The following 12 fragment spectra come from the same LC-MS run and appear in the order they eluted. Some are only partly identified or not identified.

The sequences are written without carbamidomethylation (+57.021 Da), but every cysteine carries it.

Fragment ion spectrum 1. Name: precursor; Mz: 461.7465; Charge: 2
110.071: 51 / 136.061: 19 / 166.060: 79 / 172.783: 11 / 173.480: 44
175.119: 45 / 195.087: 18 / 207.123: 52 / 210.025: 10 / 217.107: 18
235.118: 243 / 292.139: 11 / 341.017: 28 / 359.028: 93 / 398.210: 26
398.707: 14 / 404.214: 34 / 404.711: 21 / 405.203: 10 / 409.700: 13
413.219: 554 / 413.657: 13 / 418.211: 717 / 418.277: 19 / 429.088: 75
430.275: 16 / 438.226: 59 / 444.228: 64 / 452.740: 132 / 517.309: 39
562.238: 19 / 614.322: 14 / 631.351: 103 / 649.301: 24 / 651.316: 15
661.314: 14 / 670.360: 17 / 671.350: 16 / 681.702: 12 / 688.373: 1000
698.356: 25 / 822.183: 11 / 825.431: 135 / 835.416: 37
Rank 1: PHGNSGVVR [0.99]
Theoretical neutral mass: 921.4781 Da
Share of listed intensity explained: 64%
Backbone bonds with an ion: 7 of 8
Fragment matches:
688.373: y7
413.219: y8^2+
235.118: b2
825.431: y8
452.740: p-18^2+
631.351: y6
207.123: a2
110.071: H immonium
175.119: y1
517.309: y5
404.214: y8-18^2+
649.301: b7
195.087: int(HG)
217.107: b2-18
670.360: y7-18
430.275: y4
671.350: y7-17
614.322: y6-17
292.139: b3

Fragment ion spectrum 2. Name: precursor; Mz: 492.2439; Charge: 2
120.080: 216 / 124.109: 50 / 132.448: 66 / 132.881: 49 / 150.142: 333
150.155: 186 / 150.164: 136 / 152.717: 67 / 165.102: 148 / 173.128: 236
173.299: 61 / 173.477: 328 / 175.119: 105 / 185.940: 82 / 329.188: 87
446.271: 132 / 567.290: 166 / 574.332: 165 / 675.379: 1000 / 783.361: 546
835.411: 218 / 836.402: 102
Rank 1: FCTQTAVR picked at isotope +1 [0.99]
Theoretical neutral mass: 981.4702 Da
Share of listed intensity explained: 43%
Backbone bonds with an ion: 5 of 7
Protein's organism: Schizosaccharomyces japonicus
Fragment matches:
675.379: y6
835.411: y7
120.080: F immonium
574.332: y5
446.271: y4
175.119: y1
329.188: y6-18^2+

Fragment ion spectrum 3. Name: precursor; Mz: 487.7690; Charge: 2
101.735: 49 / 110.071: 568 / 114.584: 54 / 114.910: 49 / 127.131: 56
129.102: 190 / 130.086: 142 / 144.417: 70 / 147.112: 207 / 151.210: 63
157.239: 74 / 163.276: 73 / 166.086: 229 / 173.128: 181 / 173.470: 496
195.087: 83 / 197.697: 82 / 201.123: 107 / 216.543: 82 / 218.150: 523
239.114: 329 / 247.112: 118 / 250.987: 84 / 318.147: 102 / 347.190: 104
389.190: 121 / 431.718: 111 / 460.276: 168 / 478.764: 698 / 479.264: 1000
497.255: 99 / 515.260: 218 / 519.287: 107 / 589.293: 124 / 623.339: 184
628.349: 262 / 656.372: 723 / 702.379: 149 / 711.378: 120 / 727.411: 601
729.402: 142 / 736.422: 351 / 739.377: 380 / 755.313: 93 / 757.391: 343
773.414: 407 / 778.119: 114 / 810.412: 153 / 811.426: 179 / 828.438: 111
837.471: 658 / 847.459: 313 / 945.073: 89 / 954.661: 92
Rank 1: HTLYLEAK [0.99]
Theoretical neutral mass: 973.5233 Da
Share of listed intensity explained: 46%
Backbone bonds with an ion: 7 of 7
Peptide ends: one end was not made by the enzyme
Fragment matches:
478.764: p-18^2+
837.471: y7
110.071: H immonium
218.150: y2
739.377: b6-18
736.422: y6
757.391: b6
239.114: b2
628.349: b5
515.260: b4
147.112: y1
129.102: y1-18
623.339: y5
460.276: y4
810.412: b7-18
130.086: y1-17
201.123: y2-17
347.190: y3
497.255: b4-18

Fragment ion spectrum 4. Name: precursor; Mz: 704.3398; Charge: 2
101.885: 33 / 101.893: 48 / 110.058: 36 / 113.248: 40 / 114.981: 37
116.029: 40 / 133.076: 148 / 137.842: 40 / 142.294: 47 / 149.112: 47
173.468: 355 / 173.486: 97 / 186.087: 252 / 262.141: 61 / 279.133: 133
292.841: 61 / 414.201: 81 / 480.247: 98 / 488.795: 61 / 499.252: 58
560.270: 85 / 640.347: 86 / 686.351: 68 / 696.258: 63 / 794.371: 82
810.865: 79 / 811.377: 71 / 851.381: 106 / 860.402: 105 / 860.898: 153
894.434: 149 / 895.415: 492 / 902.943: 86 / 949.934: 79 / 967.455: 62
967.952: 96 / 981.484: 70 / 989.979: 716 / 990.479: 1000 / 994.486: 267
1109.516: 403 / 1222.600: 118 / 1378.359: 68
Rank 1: ANLDVTN[Deamidated]QAAFDK [0.70]; alternatively ANLDVTNQ[Deamidated]AAFDK [0.25]
Positional isomers that this scan does not fully resolve.
Fragment matches (best match):
895.415: y8
1109.516: y10
994.486: y9
186.087: b2
1222.600: y11
480.247: y4
794.371: y7
414.201: b4
262.141: y2

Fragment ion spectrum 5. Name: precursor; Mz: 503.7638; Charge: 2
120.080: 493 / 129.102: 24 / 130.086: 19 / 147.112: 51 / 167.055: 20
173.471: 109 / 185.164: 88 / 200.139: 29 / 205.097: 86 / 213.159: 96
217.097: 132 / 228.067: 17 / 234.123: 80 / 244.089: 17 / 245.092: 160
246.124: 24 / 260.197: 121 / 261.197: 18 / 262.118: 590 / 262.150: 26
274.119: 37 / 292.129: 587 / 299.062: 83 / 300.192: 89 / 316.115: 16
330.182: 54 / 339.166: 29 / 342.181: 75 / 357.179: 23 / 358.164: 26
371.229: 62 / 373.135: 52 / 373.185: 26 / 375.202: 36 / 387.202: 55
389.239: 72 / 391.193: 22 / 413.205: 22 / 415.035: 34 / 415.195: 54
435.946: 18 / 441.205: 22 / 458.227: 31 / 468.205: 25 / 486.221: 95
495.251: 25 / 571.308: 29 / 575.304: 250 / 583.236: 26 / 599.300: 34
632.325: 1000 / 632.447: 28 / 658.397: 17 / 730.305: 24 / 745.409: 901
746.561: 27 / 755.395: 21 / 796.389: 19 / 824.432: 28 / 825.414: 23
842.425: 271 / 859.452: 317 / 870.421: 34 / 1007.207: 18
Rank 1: FNLGADELK [0.99]
Theoretical neutral mass: 1005.5131 Da
Share of listed intensity explained: 67%
Backbone bonds with an ion: 7 of 8
Protein's organism: Schizosaccharomyces japonicus
Peptide ends: one end was not made by the enzyme
Fragment matches:
632.325: y6
745.409: y7
262.118: b2
120.080: F immonium
859.452: y8
842.425: y8-17
575.304: y5
245.092: b2-17
260.197: y2
234.123: a2
389.239: y3
371.229: y3-18
415.195: b4-17
373.135: int(GADE)
147.112: y1
375.202: b3
495.251: p-17^2+
730.305: b7-17
129.102: y1-18
357.179: int(LGAD)
130.086: y1-17
316.115: int(ADE)

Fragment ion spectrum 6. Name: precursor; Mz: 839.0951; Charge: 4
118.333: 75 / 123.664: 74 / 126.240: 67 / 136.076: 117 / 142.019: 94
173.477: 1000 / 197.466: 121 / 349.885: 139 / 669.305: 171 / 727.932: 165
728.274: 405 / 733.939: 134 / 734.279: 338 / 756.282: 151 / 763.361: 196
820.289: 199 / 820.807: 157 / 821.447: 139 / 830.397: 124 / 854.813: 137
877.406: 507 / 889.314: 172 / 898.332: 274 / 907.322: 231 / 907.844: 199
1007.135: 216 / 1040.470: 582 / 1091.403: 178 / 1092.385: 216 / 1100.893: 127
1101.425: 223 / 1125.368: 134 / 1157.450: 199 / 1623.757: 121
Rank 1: HQCTHDCSEHAFESSPSDSLYNCIDLDK picked at isotope +1 [0.60]
Fragment matches:
1040.470: y8
877.406: y7
734.279: b19^3+ 13C
898.332: b15-18^2+
907.322: b15^2+
820.289: b13^2+
763.361: y6
1091.403: b19-18^2+
669.305: y11-18^2+
854.813: b14-18^2+
733.939: b19^3+
136.076: Y immonium

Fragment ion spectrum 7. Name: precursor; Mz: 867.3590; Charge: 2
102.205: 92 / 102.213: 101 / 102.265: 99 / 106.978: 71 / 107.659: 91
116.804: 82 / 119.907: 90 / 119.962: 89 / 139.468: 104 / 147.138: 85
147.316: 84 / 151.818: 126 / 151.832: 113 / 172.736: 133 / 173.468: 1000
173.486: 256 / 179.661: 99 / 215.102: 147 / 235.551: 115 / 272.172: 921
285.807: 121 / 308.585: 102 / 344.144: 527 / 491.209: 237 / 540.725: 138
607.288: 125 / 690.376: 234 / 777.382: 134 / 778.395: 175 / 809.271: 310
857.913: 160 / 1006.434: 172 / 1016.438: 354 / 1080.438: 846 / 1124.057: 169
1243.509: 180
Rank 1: DVEFYPNM[Oxidation]N[Deamidated]GYDPR [0.45]; alternatively DVEFYPN[Deamidated]M[Oxidation]NGYDPR [0.05]
Fragment matches (best match):
272.172: y2
1080.438: y9
344.144: b3
1016.438: y9-64
491.209: b4
1243.509: y10
215.102: b2
540.725: y9^2+
607.288: y5

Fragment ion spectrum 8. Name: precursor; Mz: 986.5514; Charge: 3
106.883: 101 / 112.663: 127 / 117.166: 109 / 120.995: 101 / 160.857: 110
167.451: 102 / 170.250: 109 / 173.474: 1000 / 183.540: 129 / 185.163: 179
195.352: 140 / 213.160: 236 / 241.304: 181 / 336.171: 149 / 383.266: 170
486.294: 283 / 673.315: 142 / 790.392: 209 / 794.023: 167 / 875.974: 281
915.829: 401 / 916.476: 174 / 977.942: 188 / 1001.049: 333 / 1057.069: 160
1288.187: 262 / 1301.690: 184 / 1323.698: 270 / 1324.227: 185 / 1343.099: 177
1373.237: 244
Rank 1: VIVASSSSILHIPHTLESETQIKPEIK picked at isotope +1 [0.50]; alternatively VIVASSSSILHIPHTLESETQ[Deamidated]IKPEIK [0.10]
The extra dalton could be deamidation or an isotope peak.
Fragment matches (best match):
1001.049: b19^2+
486.294: y4
213.160: b2
1301.690: y11
185.163: a2
383.266: b4
1057.069: y18^2+

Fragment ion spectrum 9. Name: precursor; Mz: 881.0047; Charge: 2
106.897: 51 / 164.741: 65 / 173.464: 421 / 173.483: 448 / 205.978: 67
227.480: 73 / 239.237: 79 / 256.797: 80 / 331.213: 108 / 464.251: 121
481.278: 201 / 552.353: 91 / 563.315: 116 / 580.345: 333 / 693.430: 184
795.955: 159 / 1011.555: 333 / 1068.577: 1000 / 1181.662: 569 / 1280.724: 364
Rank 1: IGPNVVIGPNVVVGN[Deamidated]GVR [0.80]; alternatively IGPNVVIGPN[Deamidated]VVVGNGVR [0.10]
Positional isomers that this scan does not fully resolve.
Protein's organism: Schizosaccharomyces japonicus
Fragment matches (best match):
1068.577: y11
1181.662: y12
1280.724: y13
1011.555: y10
580.345: b6
481.278: b5
693.430: b7
795.955: y16^2+
464.251: b5-17
563.315: b6-17
331.213: y3
552.353: a6

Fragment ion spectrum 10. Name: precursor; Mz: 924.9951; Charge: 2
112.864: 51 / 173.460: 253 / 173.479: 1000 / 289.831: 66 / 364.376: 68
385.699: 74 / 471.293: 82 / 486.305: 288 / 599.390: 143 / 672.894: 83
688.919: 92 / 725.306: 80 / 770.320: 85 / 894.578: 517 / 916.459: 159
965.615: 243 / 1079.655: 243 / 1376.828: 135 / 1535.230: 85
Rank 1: GQN[Deamidated]GDPSLNAPVVLPTLR [0.85]; alternatively GQ[Deamidated]NGDPSLNAPVVLPTLR [0.05]
Theoretical neutral mass: 1847.9741 Da
Share of listed intensity explained: 44%
Backbone bonds with an ion: 6 of 17
Protein's organism: Schizosaccharomyces japonicus
Fragment matches (best match):
894.578: y8
486.305: y4
965.615: y9
1079.655: y10
599.390: y5
1376.828: y13
688.919: y13^2+

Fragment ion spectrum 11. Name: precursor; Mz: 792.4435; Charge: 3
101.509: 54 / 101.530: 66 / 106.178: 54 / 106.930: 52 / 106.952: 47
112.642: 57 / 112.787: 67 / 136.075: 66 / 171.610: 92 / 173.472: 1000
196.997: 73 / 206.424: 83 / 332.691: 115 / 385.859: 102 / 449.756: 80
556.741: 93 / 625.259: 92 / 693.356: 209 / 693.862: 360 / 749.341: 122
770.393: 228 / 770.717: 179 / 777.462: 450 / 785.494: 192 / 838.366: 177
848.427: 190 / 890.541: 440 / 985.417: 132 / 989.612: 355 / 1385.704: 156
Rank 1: RDPVVPLIVPTVNTEHFDVVK picked at isotope +1 [0.60]
Fragment matches:
777.462: b7
890.541: b8
693.862: y12^2+ 13C
989.612: b9
693.356: y12^2+
1385.704: y12
332.691: b6^2+

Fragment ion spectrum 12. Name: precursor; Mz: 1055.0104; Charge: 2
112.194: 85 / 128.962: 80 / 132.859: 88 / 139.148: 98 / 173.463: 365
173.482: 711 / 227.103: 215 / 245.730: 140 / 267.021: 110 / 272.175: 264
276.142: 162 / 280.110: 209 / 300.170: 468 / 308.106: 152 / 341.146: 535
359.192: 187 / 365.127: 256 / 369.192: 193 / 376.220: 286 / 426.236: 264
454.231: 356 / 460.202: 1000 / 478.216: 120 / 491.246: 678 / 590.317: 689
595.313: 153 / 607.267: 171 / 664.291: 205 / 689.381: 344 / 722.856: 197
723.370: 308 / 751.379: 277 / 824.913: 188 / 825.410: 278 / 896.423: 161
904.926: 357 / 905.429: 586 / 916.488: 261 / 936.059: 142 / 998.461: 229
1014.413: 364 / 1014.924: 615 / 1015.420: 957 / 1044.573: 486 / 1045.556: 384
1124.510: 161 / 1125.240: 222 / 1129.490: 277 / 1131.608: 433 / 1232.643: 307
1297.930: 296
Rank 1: IWCFGPDTSGANLVVDQTK picked at isotope +1 [0.99]
Theoretical neutral mass: 2107.0044 Da
Share of listed intensity explained: 51%
Backbone bonds with an ion: 11 of 18
Protein's organism: Schizosaccharomyces japonicus
Fragment matches:
460.202: b3
590.317: y5
491.246: y4
905.429: y17^2+ 13C
1044.573: y10
300.170: b2
1131.608: y11
904.926: y17^2+
689.381: y6
1232.643: y12
376.220: y3
825.410: y16^2+ 13C
751.379: y15^2+
272.175: a2
365.127: int(CFG)
280.110: int(CF-28)
664.291: b5
722.856: y14^2+
824.913: y16^2+
359.192: y3-17
607.267: b4
896.423: y17-17^2+
308.106: int(CF)

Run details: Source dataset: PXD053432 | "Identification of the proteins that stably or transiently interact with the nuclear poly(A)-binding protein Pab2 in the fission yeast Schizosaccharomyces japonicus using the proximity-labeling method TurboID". Origin (species): Schizosaccharomyces japonicus. Sample details: material: vegetative cells; genotype: parental strain (untagged); treatment: no bait (parental control); extract: streptavidin enrichment of biotinylated proteins. Proteolysis was carried out with trypsin. Instrument: Orbitrap Fusion; fragmentation: HCD.